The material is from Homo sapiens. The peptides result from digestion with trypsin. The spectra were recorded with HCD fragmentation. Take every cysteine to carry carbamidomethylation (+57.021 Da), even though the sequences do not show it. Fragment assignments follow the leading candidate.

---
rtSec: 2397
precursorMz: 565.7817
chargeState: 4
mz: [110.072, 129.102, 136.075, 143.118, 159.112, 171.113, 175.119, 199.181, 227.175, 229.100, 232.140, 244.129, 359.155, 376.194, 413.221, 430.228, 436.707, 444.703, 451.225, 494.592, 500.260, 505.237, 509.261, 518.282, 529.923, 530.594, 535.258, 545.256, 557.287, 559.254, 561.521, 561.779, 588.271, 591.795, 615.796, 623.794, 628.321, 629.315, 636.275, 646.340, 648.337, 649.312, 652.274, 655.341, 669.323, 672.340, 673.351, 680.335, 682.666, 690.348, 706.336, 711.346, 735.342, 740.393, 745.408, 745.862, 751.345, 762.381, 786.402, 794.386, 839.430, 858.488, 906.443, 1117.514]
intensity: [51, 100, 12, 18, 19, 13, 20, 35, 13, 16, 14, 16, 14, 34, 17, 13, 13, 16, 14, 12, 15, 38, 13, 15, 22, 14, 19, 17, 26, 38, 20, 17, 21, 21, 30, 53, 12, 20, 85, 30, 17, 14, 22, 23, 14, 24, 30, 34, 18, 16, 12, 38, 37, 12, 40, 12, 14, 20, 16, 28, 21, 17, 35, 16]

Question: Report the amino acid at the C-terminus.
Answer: Residue: arginine (R).

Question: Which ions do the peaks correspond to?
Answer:
mz,ion
636.275,y6
110.072,imm H
711.346,y20+++
559.254,y11++
505.237,y5
735.342,y7
199.181,int(LL-CO)
376.194,y4
615.796,y12++
673.351,b6
794.386,y15++
672.340,y13++
655.341,b6-H2O
529.923,y15+++
561.521,prec-NH3++++
762.381,y15-CH4SO++
175.119,y1
244.129,int(DK)
1117.514,y11
649.312,y18+++
232.140,y2
359.155,int(DKD)
227.175,int(LL)
509.261,b14+++
436.707,y8++
430.228,b4
745.862,y14++

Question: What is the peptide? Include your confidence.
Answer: KSVDKDPM[+15.9949]LLSGTHVMEGSGR (prob. 0.98)

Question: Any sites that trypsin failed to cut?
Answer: Number missed: 2, directly after K1 and K5.

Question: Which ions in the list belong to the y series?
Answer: y1, y2, y4, y5, y6, y7, y8, y11, y12, y13, y14, y15, y18 and y20.

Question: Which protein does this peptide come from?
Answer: Plasma membrane calcium-transporting ATPase 2 (ATP2B2, Q01814), residues 250 to 270.